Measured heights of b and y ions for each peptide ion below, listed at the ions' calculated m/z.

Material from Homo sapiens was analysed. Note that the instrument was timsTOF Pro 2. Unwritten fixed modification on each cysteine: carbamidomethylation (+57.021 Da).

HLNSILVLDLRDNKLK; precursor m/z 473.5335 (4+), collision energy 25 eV
260.20: 4 = y2
365.19: 38 = b3
443.78: 76 = y7++
452.23: 37 = b4
501.29: 51 = y8++
557.83: 100 = y9++
565.31: 49 = b5
607.37: 59 = y10++
617.36: 24 = y5
663.91: 48 = y11++
678.39: 39 = b6
763.97: 18 = y13++
1001.57: 4 = y8

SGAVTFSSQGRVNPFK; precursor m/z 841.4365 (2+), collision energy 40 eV
315.17: 39 = b4
391.23: 78 = y3
416.21: 69 = b5
505.28: 29 = y4
563.28: 65 = b6
604.35: 51 = y5
650.31: 65 = b7
737.35: 50 = b8
817.47: 64 = y7
945.53: 50 = y8
1032.56: 51 = y9
1078.53: 53 = b11
1119.59: 100 = y10
1177.60: 27 = b12
1266.66: 7 = y11
1291.64: 31 = b13
1535.76: 46 = b15

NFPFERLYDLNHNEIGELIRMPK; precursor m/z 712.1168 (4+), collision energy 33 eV
262.12: 54 = b2
359.17: 30 = b3
379.24: 74 = y6++
528.82: 54 = y9++
531.31: 35 = y4
534.27: 51 = b8++
635.28: 49 = b5
644.39: 100 = y5
650.36: 49 = y11++
718.89: 54 = y12++
757.48: 37 = y6
773.88: 45 = b12++
775.91: 52 = y13++
791.38: 35 = b6
830.90: 38 = b13++
832.45: 38 = y14++
886.52: 30 = y7
889.96: 8 = y15++
895.42: 31 = b14++
943.54: 70 = y8
971.50: 32 = y16++
1044.99: 35 = b17++
1056.62: 41 = y9
1106.09: 46 = y18++
1182.56: 34 = b9
1185.67: 28 = y10
1295.64: 9 = b10
1299.71: 8 = y11
1409.68: 23 = b11

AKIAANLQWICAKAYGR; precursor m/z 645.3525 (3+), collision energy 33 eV
313.22: 26 = b3
384.26: 65 = b4
455.30: 41 = b5
562.79: 19 = y9++
569.34: 27 = b6
635.34: 25 = b11++
683.36: 15 = y11++
740.38: 37 = y12++
775.90: 19 = y13++
811.42: 70 = y14++
851.96: 17 = b15++
867.96: 100 = y15++
880.47: 22 = b16++
1365.71: 8 = y11
1479.75: 7 = y12
1550.79: 13 = y13

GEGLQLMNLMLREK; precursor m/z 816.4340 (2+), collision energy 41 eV
244.09: 76 = b3
357.18: 78 = b4
432.26: 100 = y3
485.24: 22 = b5
545.34: 44 = y4
598.32: 50 = b6
676.38: 48 = y5
729.36: 61 = b7
789.47: 9 = y6
903.51: 36 = y7
956.49: 51 = b9
1034.55: 39 = y8
1087.53: 45 = b10
1147.63: 27 = y9
1275.69: 53 = y10
1356.71: 57 = b12
1445.80: 26 = y12

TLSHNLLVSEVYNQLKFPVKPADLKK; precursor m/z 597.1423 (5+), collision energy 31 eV
277.14: 67 = b5++
336.21: 64 = y6++
388.29: 50 = y3
400.26: 53 = y7++
439.23: 5 = b4
483.27: 46 = b9++
498.32: 56 = y9++
553.27: 50 = b5
571.85: 64 = y10++
597.33: 82 = b11++
635.90: 52 = y11++
666.36: 100 = b6
671.41: 29 = y6
692.44: 54 = y12++
756.47: 42 = y13++
779.44: 57 = b7
799.50: 26 = y7
813.49: 36 = y14++
878.51: 50 = b8
895.02: 29 = y15++
898.57: 45 = y8
944.56: 32 = y16++
1052.59: 37 = y18++
1142.69: 46 = y10
1270.79: 32 = y11

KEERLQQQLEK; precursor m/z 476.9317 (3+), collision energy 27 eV
276.16: 51 = y2
387.21: 54 = y6++
389.24: 43 = y3
392.72: 76 = b6++
456.75: 62 = b7++
520.78: 44 = b8++
577.32: 65 = b9++
586.33: 42 = y9++
641.84: 100 = b10++
645.36: 25 = y5
650.85: 80 = y10++
773.42: 48 = y6
784.43: 59 = b6
912.49: 29 = b7
1040.55: 21 = b8
1042.60: 5 = y8
1153.63: 19 = b9

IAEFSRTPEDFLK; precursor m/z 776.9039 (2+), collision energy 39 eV
314.17: 97 = b3
407.27: 77 = y3
522.29: 81 = y4
704.37: 94 = b6
748.39: 73 = y6
805.42: 89 = b7
849.44: 100 = y7
1031.52: 83 = b9
1146.54: 51 = b10
1239.64: 60 = y10
1293.61: 92 = b11
1368.68: 72 = y11
1406.70: 20 = b12

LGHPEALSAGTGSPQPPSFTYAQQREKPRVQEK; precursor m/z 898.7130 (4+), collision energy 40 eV
517.77: 66 = b11++
546.28: 76 = b12++
589.79: 58 = b13++
638.32: 100 = b14++
702.35: 75 = b15++
713.40: 6 = y11++
718.39: 58 = b7
750.88: 55 = b16++
756.44: 55 = y6
805.42: 78 = b8
880.97: 67 = y14++
933.48: 30 = b10
954.51: 93 = y15++
1034.53: 37 = b11
1046.55: 94 = y17++
1091.55: 47 = b12
1095.08: 63 = y18++
1178.58: 88 = b13
1207.63: 70 = y20++
1251.15: 54 = y21++
1403.69: 27 = b15

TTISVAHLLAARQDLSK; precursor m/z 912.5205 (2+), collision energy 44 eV
710.38: 100 = b7
888.49: 59 = y8
936.55: 62 = b9
1001.57: 73 = y9
1477.81: 20 = b14
1590.90: 54 = b15

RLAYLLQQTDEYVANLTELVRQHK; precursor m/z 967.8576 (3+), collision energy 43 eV
412.23: 33 = y3
504.29: 53 = b4
505.79: 100 = y8++
568.33: 44 = y4
617.38: 63 = b5
619.35: 86 = y10++
666.35: 86 = b11++
667.40: 77 = y5
730.46: 44 = b6
780.48: 35 = y6
785.94: 83 = y13++
832.94: 87 = b14++
909.53: 20 = y7
986.58: 50 = b8
1010.57: 31 = y8
1061.54: 56 = b18++
1087.63: 8 = b9
1199.64: 15 = y20++
1202.65: 30 = b10